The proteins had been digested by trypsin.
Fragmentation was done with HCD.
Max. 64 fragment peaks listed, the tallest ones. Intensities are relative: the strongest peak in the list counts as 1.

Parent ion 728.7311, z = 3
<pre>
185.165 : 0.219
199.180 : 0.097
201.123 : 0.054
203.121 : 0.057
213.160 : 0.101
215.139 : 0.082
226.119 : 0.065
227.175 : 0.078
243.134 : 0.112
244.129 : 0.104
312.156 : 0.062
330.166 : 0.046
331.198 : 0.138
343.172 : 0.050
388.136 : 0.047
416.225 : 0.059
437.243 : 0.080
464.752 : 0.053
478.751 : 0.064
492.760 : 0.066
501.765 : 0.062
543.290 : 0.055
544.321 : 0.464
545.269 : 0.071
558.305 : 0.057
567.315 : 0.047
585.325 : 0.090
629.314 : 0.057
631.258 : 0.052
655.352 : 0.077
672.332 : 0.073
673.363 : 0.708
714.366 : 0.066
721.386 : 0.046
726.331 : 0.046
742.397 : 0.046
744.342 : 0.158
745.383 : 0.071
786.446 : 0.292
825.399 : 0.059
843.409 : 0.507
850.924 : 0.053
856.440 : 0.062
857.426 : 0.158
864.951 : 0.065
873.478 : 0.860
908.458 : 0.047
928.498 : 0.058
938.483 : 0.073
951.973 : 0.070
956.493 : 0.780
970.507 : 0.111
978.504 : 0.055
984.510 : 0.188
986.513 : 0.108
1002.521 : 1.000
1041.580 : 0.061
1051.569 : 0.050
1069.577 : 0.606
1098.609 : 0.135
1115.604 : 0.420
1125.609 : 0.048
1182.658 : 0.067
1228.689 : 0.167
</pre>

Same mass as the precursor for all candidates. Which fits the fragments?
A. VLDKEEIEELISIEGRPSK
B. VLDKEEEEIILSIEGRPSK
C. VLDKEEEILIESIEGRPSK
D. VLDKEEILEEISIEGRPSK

C fits best.

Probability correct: 99%
Labelled peaks:
185.165: a2
199.180: IL-CO internal
201.123: SI internal
213.160: b2
215.139: EI-CO internal
227.175: IL internal
243.134: EI internal
244.129: DK internal
312.156: IES-H2O internal
330.166: IES internal
331.198: y3
343.172: EGR internal
388.136: EEE internal
437.243: y8²⁺
478.751: b8²⁺
492.760: y9-H2O²⁺
501.765: y9²⁺
544.321: y5
558.305: y10²⁺
567.315: b5-H2O
585.325: b5
655.352: y6-H2O
673.363: y6
714.366: b6
786.446: y7
825.399: b7-H2O
843.409: b7
864.951: y15²⁺
873.478: y8
928.498: a8
938.483: b8-H2O
956.493: b8
984.510: y9-H2O
986.513: y17²⁺
1002.521: y9
1041.580: a9
1051.569: b9-H2O
1069.577: b9
1115.604: y10
1182.658: b10
1228.689: y11